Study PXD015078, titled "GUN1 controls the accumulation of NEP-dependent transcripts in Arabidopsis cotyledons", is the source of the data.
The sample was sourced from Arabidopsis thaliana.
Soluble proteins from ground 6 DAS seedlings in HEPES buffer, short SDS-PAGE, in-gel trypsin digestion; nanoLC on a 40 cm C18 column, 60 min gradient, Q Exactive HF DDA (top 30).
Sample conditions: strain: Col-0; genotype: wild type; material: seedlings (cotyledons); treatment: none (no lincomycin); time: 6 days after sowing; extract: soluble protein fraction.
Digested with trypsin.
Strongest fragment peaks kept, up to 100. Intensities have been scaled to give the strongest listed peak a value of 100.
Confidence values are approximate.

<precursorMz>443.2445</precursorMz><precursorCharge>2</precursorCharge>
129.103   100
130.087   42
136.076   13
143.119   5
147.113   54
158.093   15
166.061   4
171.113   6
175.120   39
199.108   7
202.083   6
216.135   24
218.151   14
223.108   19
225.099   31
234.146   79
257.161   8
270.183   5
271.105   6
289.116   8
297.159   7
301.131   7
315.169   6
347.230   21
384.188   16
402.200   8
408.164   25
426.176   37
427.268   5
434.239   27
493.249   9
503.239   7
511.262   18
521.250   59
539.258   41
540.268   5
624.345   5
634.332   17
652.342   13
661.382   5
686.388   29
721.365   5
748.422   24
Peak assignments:
y1 147.113
y2 234.146
y3 347.230
y7 748.422
b2 225.099
b4 426.176
b5 539.258
b6 652.342
y1-H2O 129.103
y1-NH3 130.087
y2-H2O 216.135
b4-H2O 408.164
b5-H2O 521.250
b6-H2O 634.332
b7-H2O 721.365
a5 511.262
a6 624.345
parent-H2O(2+) 434.239
int. SN 202.083
int. SNS-H2O 271.105
int. SNS 289.116
int. NSI-H2O 297.159
int. NSI 315.169
int. SNSI 402.200
Ranking:
* HSNSIISK (confidence 99%)
Modified residues: none; Monoisotopic mass: 884.4716 Da; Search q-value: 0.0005; Precursor neutral mass: 884.474 Da